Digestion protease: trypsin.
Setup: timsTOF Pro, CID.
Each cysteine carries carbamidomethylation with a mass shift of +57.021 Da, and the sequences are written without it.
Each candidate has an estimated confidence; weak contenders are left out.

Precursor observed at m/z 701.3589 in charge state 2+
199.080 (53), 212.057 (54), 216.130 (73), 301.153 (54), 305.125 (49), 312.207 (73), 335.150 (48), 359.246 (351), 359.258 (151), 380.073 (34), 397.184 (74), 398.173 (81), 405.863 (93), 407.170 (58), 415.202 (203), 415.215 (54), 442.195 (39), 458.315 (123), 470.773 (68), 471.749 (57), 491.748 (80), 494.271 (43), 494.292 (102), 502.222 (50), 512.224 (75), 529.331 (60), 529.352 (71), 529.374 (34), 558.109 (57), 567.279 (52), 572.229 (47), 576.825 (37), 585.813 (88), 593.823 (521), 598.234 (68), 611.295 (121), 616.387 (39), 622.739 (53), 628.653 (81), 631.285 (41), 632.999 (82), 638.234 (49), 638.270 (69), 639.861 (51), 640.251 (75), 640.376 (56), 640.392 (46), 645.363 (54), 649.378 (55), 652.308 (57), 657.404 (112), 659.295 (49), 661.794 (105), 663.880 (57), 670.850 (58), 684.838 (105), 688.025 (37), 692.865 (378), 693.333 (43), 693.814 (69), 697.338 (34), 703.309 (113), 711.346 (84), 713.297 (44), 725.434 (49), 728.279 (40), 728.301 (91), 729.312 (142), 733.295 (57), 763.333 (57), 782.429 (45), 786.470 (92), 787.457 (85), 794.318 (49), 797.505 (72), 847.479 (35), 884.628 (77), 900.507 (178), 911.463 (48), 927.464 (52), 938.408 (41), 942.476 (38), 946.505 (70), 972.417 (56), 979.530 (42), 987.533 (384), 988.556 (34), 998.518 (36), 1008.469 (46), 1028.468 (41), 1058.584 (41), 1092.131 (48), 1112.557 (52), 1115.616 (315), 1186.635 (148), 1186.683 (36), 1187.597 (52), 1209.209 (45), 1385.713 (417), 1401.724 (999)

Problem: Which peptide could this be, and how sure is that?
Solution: NTAGASNEQAVALR
Confidence: almost certain, 99%

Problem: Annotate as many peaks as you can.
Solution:
301.15,TAGA internal
359.25,y3
397.18,b5-H2O
398.17,b5-NH3
415.20,b5
458.32,y4
494.27,y9++
502.22,b6
529.35,y5
593.82,y12++
640.38,y6-NH3
657.40,y6
692.87,precursor-NH3++
728.28,b8-NH3
786.47,y7
900.51,y8
987.53,y9
1058.58,y10
1115.62,y11
1186.64,y12
1401.72,precursor